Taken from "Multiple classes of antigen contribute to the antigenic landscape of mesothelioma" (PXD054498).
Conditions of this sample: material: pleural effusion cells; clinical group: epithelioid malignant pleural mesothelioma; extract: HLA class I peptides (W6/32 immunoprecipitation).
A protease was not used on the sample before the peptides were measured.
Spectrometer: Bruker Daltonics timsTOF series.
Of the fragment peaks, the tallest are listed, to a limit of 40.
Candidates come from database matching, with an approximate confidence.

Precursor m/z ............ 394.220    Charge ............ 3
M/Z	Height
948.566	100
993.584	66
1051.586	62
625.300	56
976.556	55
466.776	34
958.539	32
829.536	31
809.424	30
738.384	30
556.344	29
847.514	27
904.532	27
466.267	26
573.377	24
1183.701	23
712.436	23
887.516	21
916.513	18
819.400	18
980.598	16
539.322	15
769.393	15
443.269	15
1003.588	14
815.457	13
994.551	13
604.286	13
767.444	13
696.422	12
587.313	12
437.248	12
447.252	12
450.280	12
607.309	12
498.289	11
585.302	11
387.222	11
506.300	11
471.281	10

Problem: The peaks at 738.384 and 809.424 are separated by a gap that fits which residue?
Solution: The gap is 71.040, which matches alanine (A), residue mass 71.037.

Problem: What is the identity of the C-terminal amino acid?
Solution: W = tryptophan.

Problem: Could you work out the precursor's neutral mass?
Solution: 1179.638 Da, where the mass equals 3 times (m/z − 1.00728).

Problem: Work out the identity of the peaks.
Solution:
y4 625.300
y5 738.384
y6 809.424
b4 443.269
b5 556.344
b6 712.436
b8 976.556
y4-H2O 607.309
b5-NH3 539.322
b8-H2O 958.539
a8 948.566

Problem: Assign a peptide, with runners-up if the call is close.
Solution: {"RSKAIRYTW": "confident"}

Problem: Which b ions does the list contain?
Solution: b4, b5, b6 and b8.

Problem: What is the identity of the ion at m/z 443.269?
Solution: The ion b4 accounts for m/z 443.269: the first 4 residues (RSKA), charge 1+.